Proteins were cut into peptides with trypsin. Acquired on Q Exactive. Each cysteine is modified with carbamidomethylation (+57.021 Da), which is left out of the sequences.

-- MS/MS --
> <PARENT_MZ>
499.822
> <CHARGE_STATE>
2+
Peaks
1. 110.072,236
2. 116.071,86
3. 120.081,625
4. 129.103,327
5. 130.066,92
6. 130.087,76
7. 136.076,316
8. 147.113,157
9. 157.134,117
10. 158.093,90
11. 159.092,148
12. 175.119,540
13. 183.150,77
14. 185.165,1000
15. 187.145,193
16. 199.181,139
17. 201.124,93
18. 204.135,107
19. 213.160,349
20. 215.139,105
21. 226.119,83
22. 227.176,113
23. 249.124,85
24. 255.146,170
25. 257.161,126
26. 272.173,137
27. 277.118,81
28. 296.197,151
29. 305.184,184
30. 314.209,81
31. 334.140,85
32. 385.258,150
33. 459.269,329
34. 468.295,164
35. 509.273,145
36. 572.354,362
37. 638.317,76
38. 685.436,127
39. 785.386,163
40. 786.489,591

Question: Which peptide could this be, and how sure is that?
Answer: IVTLLGQVR
Confidence in the match: 99%

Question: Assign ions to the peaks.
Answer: y1-NH3 at 158.093 | y1 at 175.119 | a2 at 185.165 | int TL-CO at 187.145 | int LL-CO at 199.181 | int VT at 201.124 | b2 at 213.160 | int TL at 215.139 | int LL at 227.176 | y2-NH3 at 257.161 | b3-H2O at 296.197 | b3 at 314.209 | y4 at 459.269 | y5 at 572.354 | y6 at 685.436 | y7 at 786.489

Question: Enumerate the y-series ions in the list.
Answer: y1, y4, y5, y6 and y7.

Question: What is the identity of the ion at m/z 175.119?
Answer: That's y1 at m/z 175.119, in other words the last residue (R), charge 1+.

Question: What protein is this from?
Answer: Myosin type-2 heavy chain 2 (myo2, Q7SF97), residues 2103 to 2111.